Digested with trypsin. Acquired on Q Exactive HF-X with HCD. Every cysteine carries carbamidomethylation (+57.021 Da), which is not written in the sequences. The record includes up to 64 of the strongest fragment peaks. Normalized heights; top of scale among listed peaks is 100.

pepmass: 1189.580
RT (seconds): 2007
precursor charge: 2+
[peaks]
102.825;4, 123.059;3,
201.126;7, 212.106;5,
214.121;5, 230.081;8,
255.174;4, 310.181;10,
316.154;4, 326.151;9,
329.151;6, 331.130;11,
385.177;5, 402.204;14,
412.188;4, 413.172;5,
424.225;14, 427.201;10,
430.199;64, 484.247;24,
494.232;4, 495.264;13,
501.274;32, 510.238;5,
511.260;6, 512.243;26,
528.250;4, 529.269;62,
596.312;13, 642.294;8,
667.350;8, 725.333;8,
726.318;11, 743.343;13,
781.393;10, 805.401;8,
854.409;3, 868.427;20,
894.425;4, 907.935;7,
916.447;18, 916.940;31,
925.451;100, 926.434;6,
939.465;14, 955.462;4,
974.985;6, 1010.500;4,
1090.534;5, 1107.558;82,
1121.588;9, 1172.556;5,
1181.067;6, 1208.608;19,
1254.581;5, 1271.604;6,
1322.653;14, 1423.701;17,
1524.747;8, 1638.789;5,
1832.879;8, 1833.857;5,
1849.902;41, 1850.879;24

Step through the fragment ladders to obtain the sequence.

The uncharged mass of the precursor at m/z 1189.580 (2+) is 2377.145 Da.

y-ion ladder, read starting at the C-terminus, from H2O plus a proton (19.018):
y2 310.181: +291.163 = possibly K + Y (order not shown)
y3 424.225: +114.044 = N
y4 495.264: +71.039 = A
y5 596.312: +101.048 = T
y6 667.350: +71.038 = A
y7 781.393: +114.043 = N
y8 868.427: +87.034 = S
y9 939.465: +71.038 = A
y10 1010.500: +71.035 = A
y11 1107.558: +97.058 = P
y12 1208.608: +101.050 = T
y13 1322.653: +114.045 = N
y14 1423.701: +101.048 = T
y15 1524.747: +101.046 = T
y16 1638.789: +114.042 = N
y18 1849.902: +211.113 = possibly N + P (order not shown)
Subtract the last y ion from the whole peptide (MH+): 528.25 = unidentified residues

b ladder from the N-terminus, baseline proton = 1.007:
b2 201.126: +200.119 = possibly L/I + S, or T + V (order not shown)
b3 316.154: +115.028 = D
b4 430.199: +114.045 = N
b5 529.269: +99.070 = V
b ion 854.409: +325.140 = unidentified residues
b ion 955.462: +101.053 = T
b ion 1271.604: +316.142 = possibly C(+57.02) + R (order not shown)

Putting the steps together: [gap 200.119]DNV[gap 211.113]NTTNTPAASNATAN[gap 291.163]. This is not a full sequence.

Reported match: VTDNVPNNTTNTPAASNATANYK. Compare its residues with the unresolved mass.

The gap of 200.119 is VT, calculated 200.116.
The gap of 211.113 is PN, calculated 211.096.
The gap of 291.163 is YK, calculated 291.158.
The peptide's calculated mass is 2377.115 Da.

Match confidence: 0.99
Peak labels: [(925.451, "y18++"), (1107.558, "y11+"), (430.199, "b4+"), (529.269, "b5+"), (1849.902, "y18+"), (501.274, "a5+"), (916.940, "y18-NH3++"), (512.243, "b5-NH3+"), (868.427, "y8+"), (1208.608, "y12+"), (916.447, "y18-H2O++"), (1423.701, "y14+"), (1322.653, "y13+"), (424.225, "y3+"), (402.204, "a4+"), (939.465, "y9+"), (596.312, "y5+"), (495.264, "y4+"), (331.130, "int TDN"), (427.201, "int PNNT"), (310.181, "y2+"), (781.393, "y7+"), (326.151, "int PNN"), (1524.747, "y15+"), (642.294, "int PNNTTN"), (230.081, "int DN"), (1832.879, "y18-NH3+"), (667.350, "y6+"), (201.126, "b2+"), (329.151, "int DNV"), (1271.604, "b12+"), (511.260, "b5-H2O+"), (974.985, "y19++"), (1181.067, "precursor-NH3++"), (413.172, "b4-NH3+"), (1090.534, "y11-NH3+"), (212.106, "int PN"), (1254.581, "b12-NH3+"), (214.121, "int NV"), (1638.789, "y16+"), (412.188, "b4-H2O+"), (955.462, "b9+"), (1010.500, "y10+"), (528.250, "int PNNTT"), (316.154, "b3+"), (854.409, "b8+")]